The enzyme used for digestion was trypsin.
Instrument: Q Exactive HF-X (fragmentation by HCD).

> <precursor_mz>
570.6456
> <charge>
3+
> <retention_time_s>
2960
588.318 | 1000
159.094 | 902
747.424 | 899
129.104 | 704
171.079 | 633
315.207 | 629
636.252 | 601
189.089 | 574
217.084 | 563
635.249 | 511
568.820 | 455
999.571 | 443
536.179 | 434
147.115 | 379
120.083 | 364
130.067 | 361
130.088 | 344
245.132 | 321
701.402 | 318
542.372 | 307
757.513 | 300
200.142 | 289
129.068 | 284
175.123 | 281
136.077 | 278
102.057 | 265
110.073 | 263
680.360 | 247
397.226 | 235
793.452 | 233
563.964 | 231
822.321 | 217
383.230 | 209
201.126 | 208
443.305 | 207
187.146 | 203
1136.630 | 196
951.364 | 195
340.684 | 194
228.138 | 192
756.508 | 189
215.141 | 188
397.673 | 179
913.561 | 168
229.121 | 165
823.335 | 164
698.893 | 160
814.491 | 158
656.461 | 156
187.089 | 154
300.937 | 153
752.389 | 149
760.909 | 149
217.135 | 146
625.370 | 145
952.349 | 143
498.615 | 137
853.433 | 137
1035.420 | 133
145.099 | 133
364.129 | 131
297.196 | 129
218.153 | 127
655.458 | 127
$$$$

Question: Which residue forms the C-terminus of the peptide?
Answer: Arginine, R.

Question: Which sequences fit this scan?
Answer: TDPFIHGQLIGNIER 0.99

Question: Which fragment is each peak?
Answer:
102.057	immonium E
110.073	immonium H
120.083	immonium F
175.123	y1
189.089	a2
217.084	b2
498.615	y13+++
568.820	y10++
588.318	y5
680.360	internal PFIHGQ
698.893	y12++
701.402	y6
747.424	y13++
814.491	y7
999.571	y9
1136.630	y10